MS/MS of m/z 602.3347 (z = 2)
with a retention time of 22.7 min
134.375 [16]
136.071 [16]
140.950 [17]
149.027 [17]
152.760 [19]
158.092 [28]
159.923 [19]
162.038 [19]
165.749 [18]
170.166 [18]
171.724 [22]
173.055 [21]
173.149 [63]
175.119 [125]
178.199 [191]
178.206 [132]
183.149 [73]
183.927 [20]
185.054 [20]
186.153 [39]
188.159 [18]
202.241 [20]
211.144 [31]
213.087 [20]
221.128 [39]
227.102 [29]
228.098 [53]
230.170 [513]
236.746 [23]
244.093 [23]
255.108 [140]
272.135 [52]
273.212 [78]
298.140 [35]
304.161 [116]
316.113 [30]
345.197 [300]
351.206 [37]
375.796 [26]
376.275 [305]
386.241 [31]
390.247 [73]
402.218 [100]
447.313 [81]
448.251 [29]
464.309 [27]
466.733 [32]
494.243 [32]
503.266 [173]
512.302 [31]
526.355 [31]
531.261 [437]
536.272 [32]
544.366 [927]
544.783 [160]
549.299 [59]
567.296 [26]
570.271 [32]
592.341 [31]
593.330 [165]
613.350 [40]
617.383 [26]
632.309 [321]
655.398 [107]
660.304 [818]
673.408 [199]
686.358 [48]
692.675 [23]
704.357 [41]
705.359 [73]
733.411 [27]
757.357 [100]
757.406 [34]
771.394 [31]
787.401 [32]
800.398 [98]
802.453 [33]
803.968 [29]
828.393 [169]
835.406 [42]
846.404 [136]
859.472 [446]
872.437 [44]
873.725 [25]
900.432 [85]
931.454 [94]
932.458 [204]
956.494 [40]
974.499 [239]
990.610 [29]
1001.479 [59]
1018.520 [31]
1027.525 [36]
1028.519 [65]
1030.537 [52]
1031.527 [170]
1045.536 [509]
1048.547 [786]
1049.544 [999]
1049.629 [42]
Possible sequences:
1. (+229.16)-DGEEPAK(+229.16) 99%
Mods: a TMT 6/10/11-plex tag on the N-terminus and a TMT 6/10/11-plex tag on K7; Elemental formula: C46[13C]8H88N10[15N]2O18; Precursor error: -0.0 ppm; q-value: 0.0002; Protein match: Arylsulfatase B (Arsb, P50429); Position in protein: 199-205; Observed mass: 1202.655 Da; Order not shown by the fragments: none
Explained peaks:
376.275	y1
447.313	y2
544.366	y3
673.408	y4
802.453	y5
859.472	y6
345.197	b1
402.218	b2
531.261	b3
660.304	b4
757.357	b5
828.393	b6
526.355	y3-H2O
655.398	y4-H2O
503.266	a3
632.309	a4
800.398	a6
593.330	parent-H2O++
298.140	int EPA
316.113	int GEE
230.170	whole tag

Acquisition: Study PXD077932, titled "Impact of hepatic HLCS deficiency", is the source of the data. The sample was taken from Mus musculus. Sample details: run type: fraction series; material: liver; genotype: Hlcs floxed; time: 24 h fasted; tmt mix: eGFP-injected control and iCre-injected Hlcs liver knockout; fraction: 4. Protease for the digest: trypsin. Spectra were acquired by HCD fragmentation; the instrument was Orbitrap Fusion Lumos.